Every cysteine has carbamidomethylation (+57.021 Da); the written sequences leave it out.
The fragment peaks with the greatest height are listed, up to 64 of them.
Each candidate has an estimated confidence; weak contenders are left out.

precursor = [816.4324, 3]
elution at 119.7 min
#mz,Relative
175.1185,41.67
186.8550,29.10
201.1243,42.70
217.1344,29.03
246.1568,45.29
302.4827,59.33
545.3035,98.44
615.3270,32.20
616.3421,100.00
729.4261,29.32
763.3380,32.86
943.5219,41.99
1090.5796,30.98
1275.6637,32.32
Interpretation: VTTEAIIEPFAGQFDVIAGIEAR - 0.90
Modifications: none
Molecular formula: C111H175N27O35
Theoretical neutral mass: 2446.2744 Da
Explained intensity: 77%
Cleavages seen: 10 of 22
Observed mass: 2446.275 Da
Residues whose order the peaks leave open: V1-T2, T3-I6, I7-A11, G12-Q13, D15-V16, G19-E21
Annotated peaks: {"616.3421": "y6", "545.3035": "y5", "246.1568": "y2", "201.1243": "b2", "943.5219": "y9", "175.1185": "y1", "1275.6637": "y12", "615.3270": "b6", "1090.5796": "y10", "729.4261": "y7"}

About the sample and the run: organism=Microbacterium sp. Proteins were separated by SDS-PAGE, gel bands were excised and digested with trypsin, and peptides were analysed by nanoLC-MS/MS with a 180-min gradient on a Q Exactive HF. Experimental condition: strain: HG3. Peptides were generated by digestion with trypsin. The measurements were made on Q Exactive HF.